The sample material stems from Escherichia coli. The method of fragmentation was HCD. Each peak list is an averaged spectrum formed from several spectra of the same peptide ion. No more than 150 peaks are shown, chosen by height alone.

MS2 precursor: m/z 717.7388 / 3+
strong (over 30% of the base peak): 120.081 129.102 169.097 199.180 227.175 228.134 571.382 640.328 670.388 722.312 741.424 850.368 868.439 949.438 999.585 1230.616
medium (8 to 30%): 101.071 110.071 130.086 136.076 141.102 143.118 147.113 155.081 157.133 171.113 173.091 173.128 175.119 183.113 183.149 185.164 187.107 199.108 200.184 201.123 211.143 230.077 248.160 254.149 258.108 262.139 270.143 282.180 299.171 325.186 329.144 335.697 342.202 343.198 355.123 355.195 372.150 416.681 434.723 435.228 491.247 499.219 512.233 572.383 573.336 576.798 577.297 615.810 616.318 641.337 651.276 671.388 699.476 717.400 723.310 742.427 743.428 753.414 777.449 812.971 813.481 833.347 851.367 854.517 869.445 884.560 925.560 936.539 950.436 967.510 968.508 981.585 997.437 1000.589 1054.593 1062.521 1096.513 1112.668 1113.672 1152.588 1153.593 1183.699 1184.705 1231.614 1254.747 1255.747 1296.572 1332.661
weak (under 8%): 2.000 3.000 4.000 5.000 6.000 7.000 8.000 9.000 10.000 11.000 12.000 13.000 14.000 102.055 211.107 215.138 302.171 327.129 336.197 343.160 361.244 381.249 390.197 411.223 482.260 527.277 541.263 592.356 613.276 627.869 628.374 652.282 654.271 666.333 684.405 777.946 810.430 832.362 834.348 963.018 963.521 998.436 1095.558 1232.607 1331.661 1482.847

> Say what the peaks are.
147.113 y1; 248.160 y2; 361.244 y3; 571.382 y5; 699.476 y6; 884.560 y8; 999.585 y9; 1112.668 y10; 1183.699 y11; 592.356 y11²⁺; 1254.747 y12; 627.869 y12²⁺; 684.405 y13²⁺; 1482.847 y14; 777.449 y15²⁺; 812.971 y16²⁺; 963.018 y19²⁺; 227.175 b2; 342.202 b3; 527.277 b5; 129.102 y1-H2O; 130.086 y1-NH3; 981.585 y9-H2O; 199.180 a2; 258.108 internal-AAD; 329.144 internal-AAAD; 343.160 internal-LDN; 372.150 internal-DNAA; 101.071 imm Q; 200.184 a2 iso1; 572.383 y5 iso1; 628.374 y12²⁺ iso1; 777.946 y15²⁺ iso1; 813.481 y16²⁺ iso1; 963.521 y19²⁺ iso1; 1000.589 y9 iso1; 1113.672 y10 iso1; 1184.705 y11 iso1; 1255.747 y12 iso1

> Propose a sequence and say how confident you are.
LLDNAAADLAAIS(+27.99)GQKPLITK
Confidence: 99%

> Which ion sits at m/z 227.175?
Identity of m/z 227.175: b2 - the first 2 residues (LL), charge 1+.

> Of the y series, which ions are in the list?
y1, y2, y3, y5, y6, y8, y9, y10, y11, y12, y13, y14, y15, y16 and y19.

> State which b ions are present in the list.
b2, b3 and b5.

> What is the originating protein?
Large ribosomal subunit protein uL5 (rplE, P62399), residues 49 to 69.